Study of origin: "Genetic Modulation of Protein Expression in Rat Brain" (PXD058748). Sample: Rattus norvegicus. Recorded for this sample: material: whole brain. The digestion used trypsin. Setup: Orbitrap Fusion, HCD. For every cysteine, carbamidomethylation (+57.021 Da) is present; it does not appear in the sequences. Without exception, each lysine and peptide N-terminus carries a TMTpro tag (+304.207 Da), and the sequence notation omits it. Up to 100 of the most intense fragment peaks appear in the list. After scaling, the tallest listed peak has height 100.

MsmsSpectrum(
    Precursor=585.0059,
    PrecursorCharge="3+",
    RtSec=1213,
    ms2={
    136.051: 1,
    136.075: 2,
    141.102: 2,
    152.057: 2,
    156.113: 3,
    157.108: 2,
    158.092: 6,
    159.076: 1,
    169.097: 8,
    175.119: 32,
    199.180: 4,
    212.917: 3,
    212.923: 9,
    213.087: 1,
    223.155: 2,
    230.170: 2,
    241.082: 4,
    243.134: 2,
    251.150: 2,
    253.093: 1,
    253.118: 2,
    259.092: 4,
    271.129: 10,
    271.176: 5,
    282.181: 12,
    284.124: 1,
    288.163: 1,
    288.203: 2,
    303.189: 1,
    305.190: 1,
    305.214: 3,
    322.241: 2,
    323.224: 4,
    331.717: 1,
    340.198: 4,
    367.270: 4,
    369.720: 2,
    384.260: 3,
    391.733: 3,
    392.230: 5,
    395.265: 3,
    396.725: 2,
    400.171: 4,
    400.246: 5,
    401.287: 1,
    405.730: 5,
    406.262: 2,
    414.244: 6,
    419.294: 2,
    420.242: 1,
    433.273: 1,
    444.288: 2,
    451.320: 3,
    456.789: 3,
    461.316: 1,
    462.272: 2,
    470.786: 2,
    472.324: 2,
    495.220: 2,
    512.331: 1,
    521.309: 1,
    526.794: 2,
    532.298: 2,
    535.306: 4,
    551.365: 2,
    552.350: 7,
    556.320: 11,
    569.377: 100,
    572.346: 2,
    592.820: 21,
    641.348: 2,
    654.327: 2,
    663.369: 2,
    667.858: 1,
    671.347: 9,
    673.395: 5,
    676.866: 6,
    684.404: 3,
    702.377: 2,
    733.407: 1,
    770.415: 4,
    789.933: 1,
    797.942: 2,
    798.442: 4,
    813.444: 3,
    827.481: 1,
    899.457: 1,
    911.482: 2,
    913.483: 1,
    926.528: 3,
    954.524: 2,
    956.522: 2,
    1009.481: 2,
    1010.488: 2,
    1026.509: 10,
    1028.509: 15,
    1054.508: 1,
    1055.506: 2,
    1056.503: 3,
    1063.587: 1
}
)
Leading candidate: RQTHIEDPALIR
Confidence: 99%
Assignments: 141.102: int PA-CO; 157.108: y1-H2O; 158.092: y1-NH3; 169.097: int PA; 175.119: y1; 213.087: int DP; 223.155: int HI-CO; 243.134: int IE; 251.150: int HI; 271.176: y2-NH3; 282.181: int PAL; 284.124: int DPA; 288.203: y2; 305.214: cleaved tag; 384.260: y3-NH3; 395.265: int PALI; 401.287: y3; 405.730: b4-NH3²⁺; 414.244: b4²⁺; 461.316: b1; 462.272: b5-NH3²⁺; 470.786: b5²⁺; 472.324: y4; 495.220: int HIED; 526.794: b6-NH3²⁺; 532.298: y9²⁺; 535.306: b6²⁺; 552.350: y5-NH3; 569.377: y5; 572.346: b2-NH3; 592.820: b7²⁺; 641.348: b8²⁺; 667.858: b9-H2O²⁺; 673.395: b3-NH3; 676.866: b9²⁺; 684.404: y6; 733.407: b10²⁺; 813.444: y7; 827.481: b4; 926.528: y8; 1063.587: y9